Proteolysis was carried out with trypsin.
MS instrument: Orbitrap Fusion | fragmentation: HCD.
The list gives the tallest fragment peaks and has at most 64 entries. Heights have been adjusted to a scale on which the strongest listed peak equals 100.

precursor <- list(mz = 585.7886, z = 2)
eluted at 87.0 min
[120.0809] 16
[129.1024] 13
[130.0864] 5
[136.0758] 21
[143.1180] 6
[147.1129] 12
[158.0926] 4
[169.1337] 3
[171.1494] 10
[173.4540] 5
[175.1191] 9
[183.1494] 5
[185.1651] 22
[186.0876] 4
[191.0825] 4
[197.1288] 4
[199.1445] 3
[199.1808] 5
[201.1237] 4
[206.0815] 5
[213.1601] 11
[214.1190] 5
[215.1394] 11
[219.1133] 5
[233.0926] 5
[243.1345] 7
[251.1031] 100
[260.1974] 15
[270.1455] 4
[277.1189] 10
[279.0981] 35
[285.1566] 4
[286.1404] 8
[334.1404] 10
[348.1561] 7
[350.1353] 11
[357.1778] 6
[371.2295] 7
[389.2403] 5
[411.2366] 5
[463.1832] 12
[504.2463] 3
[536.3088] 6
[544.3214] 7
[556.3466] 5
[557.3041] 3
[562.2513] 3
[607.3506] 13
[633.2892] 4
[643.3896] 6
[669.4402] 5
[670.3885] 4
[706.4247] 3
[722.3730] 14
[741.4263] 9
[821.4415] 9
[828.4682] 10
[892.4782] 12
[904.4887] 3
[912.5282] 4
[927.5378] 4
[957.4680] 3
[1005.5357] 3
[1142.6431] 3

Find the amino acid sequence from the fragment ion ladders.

Since the precursor at m/z 585.7886 has charge 2+, its neutral mass is 1169.563 Da.

y ladder from the C-terminus, baseline water + proton = 19.018:
y1 147.1129: +128.0951 = K
y2 260.1974: +113.0845 = L/I
y3 389.2403: +129.0429 = E
y4 536.3088: +147.0685 = F
y5 607.3506: +71.0418 = A
y6 722.3730: +115.0224 = D
y7 821.4415: +99.0685 = V
y8 892.4782: +71.0367 = A
Remaining mass between the last y ion and MH+: 278.09 = maybe D + Y, or F + M, or M + M(+15.99); order not shown

b series read N-terminus first; origin at a proton (1.007):
b2 279.0981: +278.0908 = maybe D + Y, or F + M, or M + M(+15.99); order not shown
b3 350.1353: +71.0372 = A

These singly charged ions give only part of the sequence: [gap 278.0908]AVDAFELK. Read L as L or I.

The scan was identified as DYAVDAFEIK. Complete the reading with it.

- DY: calculated 278.090, observed 278.0908
The whole peptide comes to 1169.560 Da, against 1169.563 measured.

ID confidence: firm, 99%
Fragment matches:
y1: 147.1129
y2: 260.1974
y3: 389.2403
y4: 536.3088
y5: 607.3506
y6: 722.3730
y7: 821.4415
y8: 892.4782
b2: 279.0981
b3: 350.1353
y1-H2O: 129.1024
y1-NH3: 130.0864
y3-H2O: 371.2295
a2: 251.1031
internal-EI-CO: 215.1394
internal-AF: 219.1133
internal-EI: 243.1345
internal-FE: 277.1189
internal-AVD: 286.1404
internal-DAF: 334.1404
internal-AFE: 348.1561
internal-AVDA: 357.1778
internal-DAFE: 463.1832
Imm-F: 120.0809
Imm-Y: 136.0758